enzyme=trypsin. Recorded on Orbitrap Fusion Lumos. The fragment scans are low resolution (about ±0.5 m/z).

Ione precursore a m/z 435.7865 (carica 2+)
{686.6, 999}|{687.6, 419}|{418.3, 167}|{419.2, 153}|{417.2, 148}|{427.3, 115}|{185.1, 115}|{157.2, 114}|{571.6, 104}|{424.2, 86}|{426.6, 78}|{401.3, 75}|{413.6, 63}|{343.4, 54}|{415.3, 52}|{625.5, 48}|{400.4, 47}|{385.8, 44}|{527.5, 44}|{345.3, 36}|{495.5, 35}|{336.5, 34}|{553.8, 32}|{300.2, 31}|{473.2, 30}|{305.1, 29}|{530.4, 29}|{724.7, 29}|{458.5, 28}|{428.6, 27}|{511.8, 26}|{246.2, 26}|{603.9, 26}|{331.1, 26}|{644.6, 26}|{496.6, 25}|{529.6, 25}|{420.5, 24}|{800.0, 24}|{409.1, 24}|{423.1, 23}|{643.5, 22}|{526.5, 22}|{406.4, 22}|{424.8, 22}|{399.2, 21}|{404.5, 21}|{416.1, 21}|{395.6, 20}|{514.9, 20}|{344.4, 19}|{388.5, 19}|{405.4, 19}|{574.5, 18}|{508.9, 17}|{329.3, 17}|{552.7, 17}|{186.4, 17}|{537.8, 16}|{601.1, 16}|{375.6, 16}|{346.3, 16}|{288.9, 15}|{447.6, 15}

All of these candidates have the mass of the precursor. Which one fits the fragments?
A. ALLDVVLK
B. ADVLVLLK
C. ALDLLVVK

C, sequence ALDLLVVK. Match counts for b and y ions: 8 for A, 4 for B and 14 for C.

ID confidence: very high, 99%
Explained peaks: 246.2 (y2+), 345.3 (y3+), 458.5 (y4+), 571.6 (y5+), 686.6 (y6+), 185.1 (b2+), 300.2 (b3+), 526.5 (b5+), 625.5 (b6+), 724.7 (b7+), 157.2 (a2+), 687.6 (y6+ 13C)